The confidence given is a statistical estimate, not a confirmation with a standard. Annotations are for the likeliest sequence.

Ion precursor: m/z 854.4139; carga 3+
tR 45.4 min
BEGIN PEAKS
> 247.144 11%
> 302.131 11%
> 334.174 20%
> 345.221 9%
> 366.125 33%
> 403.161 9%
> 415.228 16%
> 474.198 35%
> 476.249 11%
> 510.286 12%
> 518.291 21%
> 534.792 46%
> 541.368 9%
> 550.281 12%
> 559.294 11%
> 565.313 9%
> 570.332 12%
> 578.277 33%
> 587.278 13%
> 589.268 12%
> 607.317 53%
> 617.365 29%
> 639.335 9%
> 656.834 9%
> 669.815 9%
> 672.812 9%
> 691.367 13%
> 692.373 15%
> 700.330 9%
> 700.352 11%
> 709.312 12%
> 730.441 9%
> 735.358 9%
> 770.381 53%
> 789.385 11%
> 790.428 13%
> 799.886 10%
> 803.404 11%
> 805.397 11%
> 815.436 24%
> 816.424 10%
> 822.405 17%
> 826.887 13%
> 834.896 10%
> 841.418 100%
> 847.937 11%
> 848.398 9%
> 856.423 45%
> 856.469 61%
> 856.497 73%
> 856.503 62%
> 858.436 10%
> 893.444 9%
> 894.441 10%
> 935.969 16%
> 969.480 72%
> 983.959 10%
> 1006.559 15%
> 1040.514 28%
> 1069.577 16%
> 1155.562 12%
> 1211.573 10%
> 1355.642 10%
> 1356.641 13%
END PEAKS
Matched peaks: 302.131 int(SDV) | 345.221 y3 | 366.125 b3 | 403.161 int(MAAE) | 550.281 a5 | 578.277 b5 | 607.317 y5 | 669.815 y13-NH3²⁺ | 691.367 b6 | 770.381 y6 | 822.405 b7 | 834.896 y16²⁺ | 841.418 y7 | 848.398 parent-H2O³⁺ | 893.444 b8 | 894.441 b8 13C | 969.480 y8 | 983.959 y19-NH3²⁺ | 1040.514 y9 | 1211.573 y11 | 1355.642 y13 | 1356.641 y13 13C
Candidate peptides: {"YSDVLLMAAELGSGNAQAYFDAVR": "99%"}
Modifications: none
Formula: C113H173N29O37S
Mass error: -2.7 ppm
Matched intensity: 41%
Bond coverage: 13 of 23
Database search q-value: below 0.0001
Neutral mass: 2560.220 Da
Residues the ladder does not order: Y1-D3, V4-L5, A9-L11, G12-S13, G14-N15, F20-D21, A22-R24
Apparently also in the isolation window: GYIAIVLDNIVYSAPGVTSGPIAGGR [z=3] - 334.174 b3 | 570.332 y6 | 617.365 b6 | 815.436 y9

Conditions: Sample from Flavobacterium sp. F52. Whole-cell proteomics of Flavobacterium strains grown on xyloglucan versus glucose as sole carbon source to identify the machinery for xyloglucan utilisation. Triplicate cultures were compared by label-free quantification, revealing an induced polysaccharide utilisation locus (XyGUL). Sample details: strain: DSM2064 (UW101); material: whole cells; medium: minimal A medium with xyloglucan. Enzyme: trypsin. The mass spectrometer was Orbitrap Fusion.